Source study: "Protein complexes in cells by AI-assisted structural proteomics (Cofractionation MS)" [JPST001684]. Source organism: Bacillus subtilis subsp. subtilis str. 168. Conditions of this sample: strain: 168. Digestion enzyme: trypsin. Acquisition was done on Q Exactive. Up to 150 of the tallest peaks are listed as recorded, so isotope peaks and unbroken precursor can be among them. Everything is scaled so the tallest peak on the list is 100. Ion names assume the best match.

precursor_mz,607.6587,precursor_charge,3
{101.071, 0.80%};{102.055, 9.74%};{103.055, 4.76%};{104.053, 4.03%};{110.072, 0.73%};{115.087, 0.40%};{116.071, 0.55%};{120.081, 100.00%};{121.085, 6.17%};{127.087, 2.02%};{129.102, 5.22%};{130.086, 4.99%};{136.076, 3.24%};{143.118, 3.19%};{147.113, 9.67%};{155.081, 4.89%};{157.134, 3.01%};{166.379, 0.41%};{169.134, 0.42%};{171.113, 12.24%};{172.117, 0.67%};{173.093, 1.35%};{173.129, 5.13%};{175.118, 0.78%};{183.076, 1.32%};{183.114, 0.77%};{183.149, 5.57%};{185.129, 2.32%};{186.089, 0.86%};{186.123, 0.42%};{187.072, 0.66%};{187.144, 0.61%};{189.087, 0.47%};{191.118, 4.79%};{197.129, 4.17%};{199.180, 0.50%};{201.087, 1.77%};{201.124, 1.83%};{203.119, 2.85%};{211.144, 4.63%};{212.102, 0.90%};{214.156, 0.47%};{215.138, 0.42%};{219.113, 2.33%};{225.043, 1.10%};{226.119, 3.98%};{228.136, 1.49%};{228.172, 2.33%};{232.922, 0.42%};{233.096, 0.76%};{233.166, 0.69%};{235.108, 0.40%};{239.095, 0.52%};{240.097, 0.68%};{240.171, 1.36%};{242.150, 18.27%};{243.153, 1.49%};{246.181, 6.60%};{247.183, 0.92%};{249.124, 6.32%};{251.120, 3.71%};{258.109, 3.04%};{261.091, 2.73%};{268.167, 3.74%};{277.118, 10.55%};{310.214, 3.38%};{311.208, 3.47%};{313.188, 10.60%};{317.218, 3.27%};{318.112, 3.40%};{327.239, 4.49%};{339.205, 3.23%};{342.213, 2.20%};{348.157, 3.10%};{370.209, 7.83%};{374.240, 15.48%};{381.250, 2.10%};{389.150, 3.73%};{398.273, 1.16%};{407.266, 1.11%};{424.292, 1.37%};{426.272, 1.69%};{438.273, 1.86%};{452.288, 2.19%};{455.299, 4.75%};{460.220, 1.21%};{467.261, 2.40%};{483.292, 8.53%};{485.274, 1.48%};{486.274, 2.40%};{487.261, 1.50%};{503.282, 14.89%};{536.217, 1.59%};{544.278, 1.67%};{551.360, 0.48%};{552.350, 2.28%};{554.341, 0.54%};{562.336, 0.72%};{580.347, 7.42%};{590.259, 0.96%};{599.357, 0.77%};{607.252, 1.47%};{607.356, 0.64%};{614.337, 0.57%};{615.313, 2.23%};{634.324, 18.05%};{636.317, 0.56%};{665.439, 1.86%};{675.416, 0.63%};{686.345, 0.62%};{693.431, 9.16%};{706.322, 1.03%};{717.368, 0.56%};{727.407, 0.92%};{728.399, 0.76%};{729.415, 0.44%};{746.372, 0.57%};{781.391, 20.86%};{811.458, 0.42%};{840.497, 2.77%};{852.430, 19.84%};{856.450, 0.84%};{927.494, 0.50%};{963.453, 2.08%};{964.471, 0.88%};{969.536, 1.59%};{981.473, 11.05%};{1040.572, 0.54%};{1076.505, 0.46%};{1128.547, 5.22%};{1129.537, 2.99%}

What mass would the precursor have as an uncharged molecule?
With 1.00728 as the proton mass, (m/z − 1.00728) × 3 = 1819.954 Da.

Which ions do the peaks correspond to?
ion	m/z
y1 +K	147.113
y2 +V	246.181
y3 +A	317.218
y4 +G	374.240
y5 +E	503.282
y6 +M	634.324
y7 +F	781.391
y8 +A	852.430
y9 +E	981.473
y10 +F	1128.547
b2 +IG	171.113
b3 +A	242.150
b5 +IA	426.272
b6 +G	483.292
b7 +P	580.347
b8 +L	693.431
b9 +F	840.497
b10 +E	969.536
b11 +A	1040.572
y1-H2O	129.102
y1-NH3	130.086
y2-H2O	228.172
y5-H2O	485.274
y9-H2O	963.453
b7-H2O	562.336
b8-H2O	675.416
a2	143.118
a3	214.156
a5	398.273
a6	455.299
a7	552.350
a8	665.439
GP-CO internal	127.087
GP internal	155.081
AI-CO internal	157.134
EA-CO internal	173.093
EA-H2O internal	183.076
PL-CO internal	183.149
AI internal	185.129
EG internal	187.072
AF-CO internal	191.118
EA internal	201.087
PL internal	211.144
AF internal	219.113
AGP internal	226.119
GAV internal	228.136
ME-CO internal	233.096
EGA-H2O internal	240.097
FE-CO internal	249.124
EGA internal	258.109
ME internal	261.091
GPL internal	268.167
FE internal	277.118
GAIA internal	313.188
MEG internal	318.112
IAGP internal	339.205
FEA internal	348.157
MEGA internal	389.150
immonium E	102.055
immonium M	104.053
immonium F	120.081
immonium F 13C	121.085
b2 13C	172.117
b3 13C	243.153
y2 13C	247.183

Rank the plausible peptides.
IGAIAGPLFEAFMEGAVK, high, 99%

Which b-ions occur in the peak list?
b2, b3, b5, b6, b7, b8, b9, b10 and b11.